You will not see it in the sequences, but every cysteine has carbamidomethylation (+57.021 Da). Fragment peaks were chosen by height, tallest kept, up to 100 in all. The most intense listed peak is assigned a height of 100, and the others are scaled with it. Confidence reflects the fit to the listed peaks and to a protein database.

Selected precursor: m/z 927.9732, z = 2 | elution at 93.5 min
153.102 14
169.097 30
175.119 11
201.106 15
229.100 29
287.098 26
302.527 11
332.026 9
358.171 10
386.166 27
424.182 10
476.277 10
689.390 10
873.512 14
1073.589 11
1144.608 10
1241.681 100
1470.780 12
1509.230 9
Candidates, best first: {"VGGGDPMPAAEALAAASLTR": 0.90}
Modifications: none
Intensity explained: 80%
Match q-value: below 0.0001
Precursor neutral mass: 1853.932 Da
Residues the ladder does not order: V1-D5, P6-M7, P8-A9, A10-E11, A12-L13, S17-T19
Peak assignments:
175.119 y1
476.277 y4
689.390 y7
873.512 y9
1073.589 y11
1241.681 y13
386.166 b5
358.171 a5
169.097 internal PA
201.106 internal PM-CO
229.100 internal PM
287.098 internal GGGD

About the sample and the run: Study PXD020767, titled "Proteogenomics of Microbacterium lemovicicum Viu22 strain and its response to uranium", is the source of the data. Species: Microbacterium sp. LEw-1055. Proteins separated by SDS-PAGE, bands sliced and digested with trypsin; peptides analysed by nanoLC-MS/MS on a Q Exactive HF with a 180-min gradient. Sample details: strain: Viu22. Digestion of the proteins employed trypsin. MS instrument: Q Exactive HF.